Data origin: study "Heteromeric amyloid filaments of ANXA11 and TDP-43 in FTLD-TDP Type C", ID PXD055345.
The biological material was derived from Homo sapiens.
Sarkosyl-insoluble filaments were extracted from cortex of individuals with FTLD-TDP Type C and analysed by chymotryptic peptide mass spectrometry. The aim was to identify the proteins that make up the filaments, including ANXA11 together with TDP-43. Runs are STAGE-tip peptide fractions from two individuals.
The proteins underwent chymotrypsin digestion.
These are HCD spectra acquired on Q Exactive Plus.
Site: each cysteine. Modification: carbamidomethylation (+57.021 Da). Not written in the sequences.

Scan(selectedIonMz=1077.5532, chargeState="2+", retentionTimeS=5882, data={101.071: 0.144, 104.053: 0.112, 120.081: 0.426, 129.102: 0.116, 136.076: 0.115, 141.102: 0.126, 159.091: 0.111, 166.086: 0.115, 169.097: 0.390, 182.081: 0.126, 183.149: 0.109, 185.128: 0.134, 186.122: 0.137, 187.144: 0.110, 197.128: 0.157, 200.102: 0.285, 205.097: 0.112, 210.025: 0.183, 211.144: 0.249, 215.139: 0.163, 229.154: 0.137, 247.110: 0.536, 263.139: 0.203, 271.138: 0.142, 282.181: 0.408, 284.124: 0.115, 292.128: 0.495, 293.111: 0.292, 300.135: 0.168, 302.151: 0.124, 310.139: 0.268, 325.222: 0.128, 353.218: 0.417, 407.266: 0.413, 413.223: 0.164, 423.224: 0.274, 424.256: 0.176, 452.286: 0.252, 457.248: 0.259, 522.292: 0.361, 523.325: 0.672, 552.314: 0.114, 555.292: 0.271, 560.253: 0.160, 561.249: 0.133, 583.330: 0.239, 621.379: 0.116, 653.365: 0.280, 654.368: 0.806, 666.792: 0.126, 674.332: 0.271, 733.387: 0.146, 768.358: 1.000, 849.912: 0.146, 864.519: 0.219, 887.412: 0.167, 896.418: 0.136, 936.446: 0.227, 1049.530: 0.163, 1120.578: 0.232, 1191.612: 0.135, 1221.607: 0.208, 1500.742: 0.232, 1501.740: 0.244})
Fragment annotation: 101.071 immonium Q, 104.053 immonium M, 136.076 immonium Y, 182.081 y(1), 292.128 y(2)-H2O, 293.111 y(2)-NH3, 302.151 b(3), 310.139 y(2), 583.330 b(6), 654.368 b(7), 733.387 y(7), 1500.742 y(14), 1501.740 y(14)+i
Candidates:
1. VAMPALAPPEVVMDPALAAQY [90%]
Mods: none; Molecular formula: C98H156N22O28S2; Calculated mass: 2153.0901 Da; Error: +0.8 ppm; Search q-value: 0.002; Protein: GTP-binding nuclear protein Ran (RAN, P62826); Position in protein: 177-197; Species: Homo sapiens; Measured neutral mass: 2153.092 Da; Order not shown by the fragments: V1-M3, P4-L6, P8-D14, P15-A19